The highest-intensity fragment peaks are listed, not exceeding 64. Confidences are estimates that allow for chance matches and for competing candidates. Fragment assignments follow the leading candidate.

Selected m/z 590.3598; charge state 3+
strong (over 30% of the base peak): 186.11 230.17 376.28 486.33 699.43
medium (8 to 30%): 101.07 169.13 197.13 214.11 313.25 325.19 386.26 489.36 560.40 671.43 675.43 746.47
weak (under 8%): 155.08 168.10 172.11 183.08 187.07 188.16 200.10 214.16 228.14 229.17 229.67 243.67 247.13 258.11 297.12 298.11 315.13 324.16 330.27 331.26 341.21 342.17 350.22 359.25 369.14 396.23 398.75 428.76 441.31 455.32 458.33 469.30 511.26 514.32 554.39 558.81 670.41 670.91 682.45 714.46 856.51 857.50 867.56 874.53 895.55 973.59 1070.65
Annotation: immonium Q (101.07), intact tag (230.17), int ADA (258.11), int QAD (315.13), int PVQ (325.19), b3-H2O++ (341.21), b3++ (350.22), y1-NH3 (359.25), y1 (376.28), int PVQA (396.23), b4++ (398.75), y6-H2O++ (428.76), y2 (489.36), int PVQAD (511.26), y3 (560.40), a3 (671.43), y4 (675.43), b3 (699.43), y5 (746.47), y6-H2O (856.51), y6-NH3 (857.50), a5 (867.56), y6 (874.53), b5 (895.55), y7 (973.59), y8 (1070.65)
Peptide call: (tmt)-IQK(succ)PVQADALK(tmt)
ID confidence: very likely
Monoisotopic mass: 1768.0500 Da | Precursor mass error: +4.3 ppm | Explained intensity: 60% | Cleavages seen: 8 of 10 | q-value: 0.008 | Taxon: Desulfitobacterium hafniense | Neutral mass: 1768.058 Da | Residues whose order the peaks leave open: I1-K3

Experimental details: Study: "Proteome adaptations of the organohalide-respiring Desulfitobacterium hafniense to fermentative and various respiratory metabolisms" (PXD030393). The sample is from Desulfitobacterium hafniense DCB-2. Proteolysis: trypsin. Data were collected with HCD fragmentation on Orbitrap Fusion Lumos.